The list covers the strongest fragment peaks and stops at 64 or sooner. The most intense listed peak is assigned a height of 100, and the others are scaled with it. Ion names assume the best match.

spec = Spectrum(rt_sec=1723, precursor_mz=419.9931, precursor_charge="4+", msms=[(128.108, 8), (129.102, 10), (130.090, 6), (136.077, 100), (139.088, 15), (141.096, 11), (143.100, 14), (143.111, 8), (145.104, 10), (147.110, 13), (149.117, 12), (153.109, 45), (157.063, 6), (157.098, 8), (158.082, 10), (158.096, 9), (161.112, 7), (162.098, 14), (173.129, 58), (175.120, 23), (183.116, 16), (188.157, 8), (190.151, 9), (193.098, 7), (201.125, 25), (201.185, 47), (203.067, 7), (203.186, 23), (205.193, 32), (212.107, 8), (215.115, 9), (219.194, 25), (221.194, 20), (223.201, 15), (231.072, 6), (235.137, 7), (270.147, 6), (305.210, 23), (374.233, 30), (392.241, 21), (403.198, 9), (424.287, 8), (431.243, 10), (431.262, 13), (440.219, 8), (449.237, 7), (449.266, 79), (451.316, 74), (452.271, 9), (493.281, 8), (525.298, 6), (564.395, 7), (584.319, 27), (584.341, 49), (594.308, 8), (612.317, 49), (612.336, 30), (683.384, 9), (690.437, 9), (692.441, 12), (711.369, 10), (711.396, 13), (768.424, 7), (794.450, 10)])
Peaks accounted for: Imm-Y 136.08, whole tag 305.21, b1 392.24, b2-H2O 431.26, b2 449.27, y1 451.32, y2 564.40, a3 584.34, b3-H2O 594.31, b3 612.34, b4 711.40, b5-H2O 794.45
Peptide candidates:
1. [iTRAQ8plex]-SGYVTVSDIK[iTRAQ8plex], 0.99
Elemental formula: C61[13C]14H125N17[15N]2O23
Explained intensity: 36%
Backbone bonds with an ion: 6 of 9
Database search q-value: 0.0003
Species: Felis catus
Precursor neutral mass: 1675.943 Da

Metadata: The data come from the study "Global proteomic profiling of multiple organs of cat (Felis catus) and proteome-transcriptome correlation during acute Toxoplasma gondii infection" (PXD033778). The material is from Felis catus. Conditions of this sample: time: 7 days post-infection. Digestion was done with trypsin. Mass spectrometer: TripleTOF 5600.